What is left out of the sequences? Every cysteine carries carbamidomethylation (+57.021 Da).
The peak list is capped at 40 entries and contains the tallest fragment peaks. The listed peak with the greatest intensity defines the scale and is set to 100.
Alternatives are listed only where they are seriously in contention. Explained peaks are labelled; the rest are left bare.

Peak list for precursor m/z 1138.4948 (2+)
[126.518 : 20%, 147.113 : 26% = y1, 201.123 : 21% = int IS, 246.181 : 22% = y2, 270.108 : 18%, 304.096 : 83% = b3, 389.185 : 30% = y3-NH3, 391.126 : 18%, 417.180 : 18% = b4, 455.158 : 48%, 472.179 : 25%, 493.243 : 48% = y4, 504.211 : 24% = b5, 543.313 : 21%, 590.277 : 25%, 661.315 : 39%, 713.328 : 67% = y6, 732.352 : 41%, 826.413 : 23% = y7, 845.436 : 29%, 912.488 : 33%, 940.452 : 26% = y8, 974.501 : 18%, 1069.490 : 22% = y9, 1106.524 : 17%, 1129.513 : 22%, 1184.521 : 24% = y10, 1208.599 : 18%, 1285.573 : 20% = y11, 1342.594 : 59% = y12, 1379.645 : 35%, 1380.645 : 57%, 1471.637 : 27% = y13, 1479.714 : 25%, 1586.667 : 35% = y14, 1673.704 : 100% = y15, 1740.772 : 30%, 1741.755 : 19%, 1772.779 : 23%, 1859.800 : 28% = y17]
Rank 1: GMDISVSDEGTDENLGYSCVK [0.90]
Chemical formula: C92H146N24O39S2 | Monoisotopic mass: 2274.9620 Da | Precursor error: +5.7 ppm | Intensity explained: 55% | Bond coverage: 16 of 20

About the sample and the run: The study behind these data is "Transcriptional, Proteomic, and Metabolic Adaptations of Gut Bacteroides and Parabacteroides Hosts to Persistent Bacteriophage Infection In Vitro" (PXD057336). Cleavage enzyme: trypsin. These are HCD spectra acquired on Orbitrap Exploris 480.